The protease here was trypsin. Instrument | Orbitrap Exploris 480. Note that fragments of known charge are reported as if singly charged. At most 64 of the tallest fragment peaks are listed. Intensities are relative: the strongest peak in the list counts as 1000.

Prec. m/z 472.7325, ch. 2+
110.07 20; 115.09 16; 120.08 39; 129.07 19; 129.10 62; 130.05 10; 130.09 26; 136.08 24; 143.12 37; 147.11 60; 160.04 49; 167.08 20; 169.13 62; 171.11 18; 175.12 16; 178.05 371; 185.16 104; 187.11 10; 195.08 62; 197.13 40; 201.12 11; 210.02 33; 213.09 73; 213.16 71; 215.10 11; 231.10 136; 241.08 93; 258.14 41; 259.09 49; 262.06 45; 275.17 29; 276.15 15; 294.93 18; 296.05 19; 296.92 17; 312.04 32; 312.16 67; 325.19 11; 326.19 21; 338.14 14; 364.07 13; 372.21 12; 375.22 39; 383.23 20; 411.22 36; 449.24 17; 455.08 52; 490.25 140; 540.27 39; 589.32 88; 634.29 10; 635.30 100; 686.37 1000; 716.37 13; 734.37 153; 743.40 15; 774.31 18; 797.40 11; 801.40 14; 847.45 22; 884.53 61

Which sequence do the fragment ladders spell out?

The neutral mass calculated from the precursor m/z 472.7325 and charge 2+ is 943.450 Da.

y ladder (C-terminus first), start = water + proton (19.018):
y1 147.11: +128.09 = K
y3 375.22: +228.11 = possibly D + L/I, or E + V, or M + P (order not shown)
y4 490.25: +115.03 = D
y5 589.32: +99.07 = V
y6 686.37: +97.05 = P
From the last y ion to the intact peptide (MH+): 258.09 = perhaps E + E

Sequence with mass gaps: [gap 258.09]PVD[gap 228.11]K.

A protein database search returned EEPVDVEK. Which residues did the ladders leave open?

258.09: EE, 258.085 by calculation
228.11: VE, 228.111 by calculation
Peptide mass: 943.450 Da (calculated).

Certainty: firm, 99%
Peak identities: 129.10 = y1-H2O | 130.09 = y1-NH3 | 147.11 = y1 | 169.13 = PV-CO internal | 187.11 = VD-CO internal | 197.13 = PV internal | 215.10 = VD internal | 231.10 = a2 | 241.08 = b2-H2O | 258.14 = y2-H2O | 259.09 = b2 | 312.16 = PVD internal | 338.14 = b3-H2O | 375.22 = y3 | 411.22 = PVDV internal | 490.25 = y4 | 540.27 = PVDVE internal | 589.32 = y5 | 686.37 = y6 | 797.40 = y7-H2O